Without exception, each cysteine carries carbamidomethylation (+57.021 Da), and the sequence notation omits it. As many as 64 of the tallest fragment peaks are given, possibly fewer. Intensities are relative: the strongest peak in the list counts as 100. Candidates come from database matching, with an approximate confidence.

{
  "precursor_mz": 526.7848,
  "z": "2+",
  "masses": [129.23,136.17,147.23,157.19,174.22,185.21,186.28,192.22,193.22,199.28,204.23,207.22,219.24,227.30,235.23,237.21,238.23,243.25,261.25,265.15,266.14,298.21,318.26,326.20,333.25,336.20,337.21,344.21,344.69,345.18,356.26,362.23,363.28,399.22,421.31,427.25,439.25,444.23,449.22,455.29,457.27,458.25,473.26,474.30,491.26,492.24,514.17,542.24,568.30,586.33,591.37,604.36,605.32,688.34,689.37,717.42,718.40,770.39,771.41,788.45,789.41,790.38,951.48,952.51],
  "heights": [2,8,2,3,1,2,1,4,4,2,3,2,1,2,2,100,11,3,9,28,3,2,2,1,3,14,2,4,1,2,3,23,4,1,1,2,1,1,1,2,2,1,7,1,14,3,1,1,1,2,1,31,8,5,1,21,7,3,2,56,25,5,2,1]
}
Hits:
1) TYAIIETGGK (prob. 99%)
Precursor mass error: +0.1 ppm
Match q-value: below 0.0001
Source protein: Large ribosomal subunit protein bL21 (rplU, Q10ZG6)
Residues: 2-11
Observed mass: 1051.555 Da
Matched peaks:
- 136.17: immonium Y
- 204.23: y2
- 237.21: a2
- 243.25: y3-H2O
- 261.25: y3
- 265.15: b2
- 336.20: b3
- 344.21: y4-H2O
- 362.23: y4
- 363.28: y4 isotope
- 473.26: y5-H2O
- 491.26: y5
- 492.24: y5 isotope
- 586.33: y6-H2O
- 604.36: y6
- 605.32: y6 isotope
- 717.42: y7
- 718.40: y7 isotope
- 770.39: y8-H2O
- 788.45: y8
- 789.41: y8 isotope

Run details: The biological source of the sample is Trichodesmium erythraeum IMS101. The sample: strain: IMS101. Protease: trypsin. Measurements were performed with Orbitrap Fusion as the instrument. Low-resolution MS/MS; allow 0.5 m/z on fragment masses.